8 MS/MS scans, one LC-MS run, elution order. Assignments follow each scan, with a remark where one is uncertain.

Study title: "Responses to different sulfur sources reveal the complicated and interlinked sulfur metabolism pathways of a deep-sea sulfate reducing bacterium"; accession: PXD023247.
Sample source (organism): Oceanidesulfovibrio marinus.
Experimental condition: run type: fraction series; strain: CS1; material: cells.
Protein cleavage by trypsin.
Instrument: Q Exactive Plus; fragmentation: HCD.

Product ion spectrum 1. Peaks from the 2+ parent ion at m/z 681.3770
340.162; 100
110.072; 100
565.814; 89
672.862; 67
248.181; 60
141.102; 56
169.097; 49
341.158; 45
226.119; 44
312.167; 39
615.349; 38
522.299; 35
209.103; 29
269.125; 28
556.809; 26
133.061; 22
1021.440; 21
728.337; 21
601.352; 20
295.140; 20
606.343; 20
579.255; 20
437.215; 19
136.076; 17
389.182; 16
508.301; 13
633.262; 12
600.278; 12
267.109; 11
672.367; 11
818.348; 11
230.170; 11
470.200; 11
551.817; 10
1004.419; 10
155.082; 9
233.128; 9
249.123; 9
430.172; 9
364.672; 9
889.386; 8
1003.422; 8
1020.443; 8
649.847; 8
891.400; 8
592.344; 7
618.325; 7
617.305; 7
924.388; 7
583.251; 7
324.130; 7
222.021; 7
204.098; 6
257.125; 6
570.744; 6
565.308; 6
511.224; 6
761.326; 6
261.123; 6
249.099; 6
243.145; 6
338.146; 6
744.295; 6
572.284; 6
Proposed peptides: no reliable match

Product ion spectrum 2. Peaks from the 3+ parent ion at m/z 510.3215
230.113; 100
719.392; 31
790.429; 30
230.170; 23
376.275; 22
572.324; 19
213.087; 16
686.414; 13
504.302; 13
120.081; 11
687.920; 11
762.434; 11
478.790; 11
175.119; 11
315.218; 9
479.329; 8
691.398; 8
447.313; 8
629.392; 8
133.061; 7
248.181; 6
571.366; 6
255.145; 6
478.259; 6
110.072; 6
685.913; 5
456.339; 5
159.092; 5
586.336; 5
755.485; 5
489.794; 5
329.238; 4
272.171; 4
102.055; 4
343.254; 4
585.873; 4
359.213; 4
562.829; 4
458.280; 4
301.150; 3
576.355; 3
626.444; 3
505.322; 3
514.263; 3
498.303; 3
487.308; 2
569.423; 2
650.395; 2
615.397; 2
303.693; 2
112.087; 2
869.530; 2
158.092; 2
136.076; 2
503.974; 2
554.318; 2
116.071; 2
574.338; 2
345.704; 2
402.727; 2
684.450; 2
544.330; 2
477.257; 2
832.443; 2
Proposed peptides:
- [TMT6plex]-EVLLSEK[TMT6plex]PR | 90%
Mods: a TMT 6/10/11-plex tag on the N-terminus and a TMT 6/10/11-plex tag on K7 | Explained intensity: 17%
Peak identities:
230.113; 100 (?)
719.392; 31 (?)
790.429; 30 (?)
230.170; 23 (whole tag)
376.275; 22 (?)
572.324; 19 (?)
213.087; 16 (?)
686.414; 13 (?)
504.302; 13 (?)
120.081; 11 (?)
687.920; 11 (?)
762.434; 11 (?)
478.790; 11 (?)
175.119; 11 (y1)
315.218; 9 (y3(2+))
479.329; 8 (?)
691.398; 8 (?)
447.313; 8 (?)
629.392; 8 (b7(2+))
133.061; 7 (?)
248.181; 6 (?)
571.366; 6 (b3)
255.145; 6 (y2-NH3)
478.259; 6 (?)
110.072; 6 (?)
685.913; 5 (?)
456.339; 5 (?)
159.092; 5 (?)
586.336; 5 (?)
755.485; 5 (?)
489.794; 5 (?)
329.238; 4 (?)
272.171; 4 (y2)
102.055; 4 (immonium E)
343.254; 4 (?)
585.873; 4 (y8(2+))
359.213; 4 (b1)
562.829; 4 (?)
458.280; 4 (b2)
301.150; 3 (?)
576.355; 3 (?)
626.444; 3 (?)
505.322; 3 (?)
514.263; 3 (?)
498.303; 3 (?)
487.308; 2 (?)
569.423; 2 (?)
650.395; 2 (?)
615.397; 2 (?)
303.693; 2 (?)
112.087; 2 (immonium R-NH3)
869.530; 2 (?)
158.092; 2 (y1-NH3)
136.076; 2 (?)
503.974; 2 (?)
554.318; 2 (?)
116.071; 2 (?)
574.338; 2 (?)
345.704; 2 (?)
402.727; 2 (?)
684.450; 2 (b4)
544.330; 2 (?)
477.257; 2 (?)
832.443; 2 (?)

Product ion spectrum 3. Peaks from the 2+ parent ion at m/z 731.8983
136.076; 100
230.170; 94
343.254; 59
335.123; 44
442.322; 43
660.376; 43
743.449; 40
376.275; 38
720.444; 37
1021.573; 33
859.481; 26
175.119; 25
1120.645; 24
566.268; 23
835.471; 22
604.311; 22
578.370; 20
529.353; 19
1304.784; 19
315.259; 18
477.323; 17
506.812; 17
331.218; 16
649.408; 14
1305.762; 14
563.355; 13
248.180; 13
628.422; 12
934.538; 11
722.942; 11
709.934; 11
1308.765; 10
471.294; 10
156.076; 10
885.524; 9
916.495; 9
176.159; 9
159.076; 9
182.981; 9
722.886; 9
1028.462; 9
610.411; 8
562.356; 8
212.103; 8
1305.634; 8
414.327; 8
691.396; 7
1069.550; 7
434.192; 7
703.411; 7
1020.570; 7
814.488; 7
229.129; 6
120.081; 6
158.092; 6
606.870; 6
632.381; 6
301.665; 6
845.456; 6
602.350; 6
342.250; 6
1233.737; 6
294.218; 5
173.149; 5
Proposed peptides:
- [TMT6plex]-TSADGALALGMAR | 80%
Peak identities:
136.076; 100 (?)
230.170; 94 (whole tag)
343.254; 59 (?)
335.123; 44 (?)
442.322; 43 (?)
660.376; 43 (?)
743.449; 40 (?)
376.275; 38 (?)
720.444; 37 (?)
1021.573; 33 (?)
859.481; 26 (y9)
175.119; 25 (y1)
1120.645; 24 (?)
566.268; 23 (?)
835.471; 22 (?)
604.311; 22 (b4)
578.370; 20 (?)
529.353; 19 (?)
1304.784; 19 (?)
315.259; 18 (?)
477.323; 17 (?)
506.812; 17 (?)
331.218; 16 (b1)
649.408; 14 (?)
1305.762; 14 (?)
563.355; 13 (?)
248.180; 13 (?)
628.422; 12 (?)
934.538; 11 (?)
722.942; 11 (?)
709.934; 11 (?)
1308.765; 10 (?)
471.294; 10 (?)
156.076; 10 (?)
885.524; 9 (?)
916.495; 9 (b8)
176.159; 9 (?)
159.076; 9 (?)
182.981; 9 (?)
722.886; 9 (parent-H2O(2+))
1028.462; 9 (?)
610.411; 8 (?)
562.356; 8 (?)
212.103; 8 (?)
1305.634; 8 (?)
414.327; 8 (?)
691.396; 7 (?)
1069.550; 7 (?)
434.192; 7 (?)
703.411; 7 (?)
1020.570; 7 (?)
814.488; 7 (?)
229.129; 6 (y2-NH3)
120.081; 6 (?)
158.092; 6 (y1-NH3)
606.870; 6 (?)
632.381; 6 (?)
301.665; 6 (?)
845.456; 6 (b7)
602.350; 6 (?)
342.250; 6 (?)
1233.737; 6 (?)
294.218; 5 (?)
173.149; 5 (?)
Probable co-eluting peptide: [TMT6plex]-LVSVDAATTK[TMT6plex] [z=2] - y1 376.275, b2 442.322, y2 477.323, b3 529.353, y3 578.370, b4 628.422, y4 649.408, y5 720.444, b5 743.449, b6 814.488, y6 835.471, b7 885.524, y7 934.538, y8 1021.573, y9 1120.645

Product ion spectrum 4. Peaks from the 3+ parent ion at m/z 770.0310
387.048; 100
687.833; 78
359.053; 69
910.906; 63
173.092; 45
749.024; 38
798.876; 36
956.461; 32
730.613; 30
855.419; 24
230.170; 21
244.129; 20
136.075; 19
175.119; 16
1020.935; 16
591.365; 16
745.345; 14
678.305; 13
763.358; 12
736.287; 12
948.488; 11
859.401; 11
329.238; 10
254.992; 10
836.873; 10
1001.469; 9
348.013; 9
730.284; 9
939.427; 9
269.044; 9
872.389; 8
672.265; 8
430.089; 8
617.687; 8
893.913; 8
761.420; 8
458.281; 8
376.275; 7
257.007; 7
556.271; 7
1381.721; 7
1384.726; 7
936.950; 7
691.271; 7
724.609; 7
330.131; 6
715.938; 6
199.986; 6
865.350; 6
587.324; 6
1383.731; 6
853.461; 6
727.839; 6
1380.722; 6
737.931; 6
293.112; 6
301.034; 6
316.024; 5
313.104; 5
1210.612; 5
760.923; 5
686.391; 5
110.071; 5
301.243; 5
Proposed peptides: no reliable match
A peptide near this m/z would explain some peaks: [TMT6plex]-VEEVFDNTK[TMT6plex] [z=2] - y1 376.275, b2 458.281, b3 587.324, y3 591.365, b4 686.391, y5 853.461, b6 948.488, y8 1210.612

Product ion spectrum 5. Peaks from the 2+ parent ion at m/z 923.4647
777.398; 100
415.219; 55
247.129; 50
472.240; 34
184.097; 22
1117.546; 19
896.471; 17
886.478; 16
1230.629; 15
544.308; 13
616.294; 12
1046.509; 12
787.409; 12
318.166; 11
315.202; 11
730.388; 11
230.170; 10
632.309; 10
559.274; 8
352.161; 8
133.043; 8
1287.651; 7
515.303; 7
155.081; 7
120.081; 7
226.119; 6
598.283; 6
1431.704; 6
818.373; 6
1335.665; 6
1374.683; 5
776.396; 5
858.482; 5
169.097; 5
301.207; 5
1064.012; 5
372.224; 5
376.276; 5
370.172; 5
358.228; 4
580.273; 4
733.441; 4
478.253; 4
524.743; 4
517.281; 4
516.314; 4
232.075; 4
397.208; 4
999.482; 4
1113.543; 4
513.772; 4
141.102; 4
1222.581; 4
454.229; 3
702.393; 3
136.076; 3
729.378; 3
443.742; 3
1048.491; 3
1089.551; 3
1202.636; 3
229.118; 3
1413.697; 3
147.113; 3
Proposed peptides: unidentified

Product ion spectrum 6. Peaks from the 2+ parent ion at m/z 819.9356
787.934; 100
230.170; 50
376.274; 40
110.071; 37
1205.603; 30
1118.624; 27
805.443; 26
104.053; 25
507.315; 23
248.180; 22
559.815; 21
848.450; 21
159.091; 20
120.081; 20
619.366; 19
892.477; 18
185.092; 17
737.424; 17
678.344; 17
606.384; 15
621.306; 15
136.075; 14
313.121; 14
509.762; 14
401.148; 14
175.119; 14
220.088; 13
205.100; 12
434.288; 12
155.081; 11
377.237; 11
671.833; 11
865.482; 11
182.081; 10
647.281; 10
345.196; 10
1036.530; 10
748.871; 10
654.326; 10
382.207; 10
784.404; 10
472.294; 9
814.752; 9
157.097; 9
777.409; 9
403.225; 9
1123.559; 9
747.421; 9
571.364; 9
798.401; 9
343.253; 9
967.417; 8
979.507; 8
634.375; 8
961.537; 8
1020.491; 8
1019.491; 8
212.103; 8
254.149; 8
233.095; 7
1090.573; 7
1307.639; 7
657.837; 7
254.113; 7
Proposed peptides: unidentified
A peptide near this m/z would explain some peaks: [TMT6plex]-FWDVALEDHPGVQMVMK[TMT6plex] [z=3] - y1 376.274, y2 507.315, y3 606.384, b3 678.344, y4 737.424, b4 777.409, b5 848.450, y5 865.482, b6 961.537, b7 1090.573, y8 1118.624, b8 1205.603

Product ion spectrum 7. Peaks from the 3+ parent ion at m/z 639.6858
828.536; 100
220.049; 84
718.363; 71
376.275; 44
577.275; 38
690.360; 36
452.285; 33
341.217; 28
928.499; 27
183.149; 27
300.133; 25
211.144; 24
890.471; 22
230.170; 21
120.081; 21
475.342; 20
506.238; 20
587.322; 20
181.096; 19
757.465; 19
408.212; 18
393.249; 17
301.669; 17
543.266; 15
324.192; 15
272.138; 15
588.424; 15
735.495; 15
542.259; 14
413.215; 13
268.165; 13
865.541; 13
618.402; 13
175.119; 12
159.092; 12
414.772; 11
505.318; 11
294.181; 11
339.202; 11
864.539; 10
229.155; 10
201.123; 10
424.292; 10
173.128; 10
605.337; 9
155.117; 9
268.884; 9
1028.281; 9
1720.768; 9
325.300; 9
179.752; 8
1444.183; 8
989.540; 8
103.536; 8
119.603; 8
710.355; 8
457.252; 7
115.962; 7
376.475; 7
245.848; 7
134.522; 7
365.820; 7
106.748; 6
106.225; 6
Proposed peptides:
- [TMT6plex]-DLEMPLVTVLAAMER | 99%
Mods: a TMT 6/10/11-plex tag on the N-terminus | Explained intensity: 24%
Peak identities:
828.536; 100 (?)
220.049; 84 (?)
718.363; 71 (b4)
376.275; 44 (?)
577.275; 38 (y5)
690.360; 36 (y6)
452.285; 33 (?)
341.217; 28 (?)
928.499; 27 (b6)
183.149; 27 (?)
300.133; 25 (?)
211.144; 24 (?)
890.471; 22 (y8)
230.170; 21 (whole tag)
120.081; 21 (?)
475.342; 20 (?)
506.238; 20 (y4)
587.322; 20 (b3)
181.096; 19 (?)
757.465; 19 (?)
408.212; 18 (?)
393.249; 17 (?)
301.669; 17 (?)
543.266; 15 (?)
324.192; 15 (?)
272.138; 15 (?)
588.424; 15 (?)
735.495; 15 (?)
542.259; 14 (?)
413.215; 13 (?)
268.165; 13 (?)
865.541; 13 (?)
618.402; 13 (?)
175.119; 12 (y1)
159.092; 12 (?)
414.772; 11 (?)
505.318; 11 (?)
294.181; 11 (?)
339.202; 11 (?)
864.539; 10 (?)
229.155; 10 (?)
201.123; 10 (?)
424.292; 10 (?)
173.128; 10 (?)
605.337; 9 (?)
155.117; 9 (?)
268.884; 9 (?)
1028.281; 9 (?)
1720.768; 9 (?)
325.300; 9 (?)
179.752; 8 (?)
1444.183; 8 (?)
989.540; 8 (y9)
103.536; 8 (?)
119.603; 8 (?)
710.355; 8 (?)
457.252; 7 (?)
115.962; 7 (?)
376.475; 7 (?)
245.848; 7 (?)
134.522; 7 (?)
365.820; 7 (?)
106.748; 6 (?)
106.225; 6 (?)

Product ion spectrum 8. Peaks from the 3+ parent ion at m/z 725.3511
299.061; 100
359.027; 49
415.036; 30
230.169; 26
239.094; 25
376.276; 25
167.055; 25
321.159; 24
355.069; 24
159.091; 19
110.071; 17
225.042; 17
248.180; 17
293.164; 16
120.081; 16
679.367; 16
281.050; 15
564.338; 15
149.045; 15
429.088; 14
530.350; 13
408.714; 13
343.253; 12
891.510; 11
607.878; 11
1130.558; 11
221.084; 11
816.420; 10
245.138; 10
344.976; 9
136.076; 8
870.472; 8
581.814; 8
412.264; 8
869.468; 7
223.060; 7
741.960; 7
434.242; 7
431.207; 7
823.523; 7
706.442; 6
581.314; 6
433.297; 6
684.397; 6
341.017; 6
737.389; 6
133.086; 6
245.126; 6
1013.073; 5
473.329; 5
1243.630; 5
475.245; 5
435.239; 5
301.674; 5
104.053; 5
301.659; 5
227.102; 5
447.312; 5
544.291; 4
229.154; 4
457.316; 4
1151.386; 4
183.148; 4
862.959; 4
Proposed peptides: not identified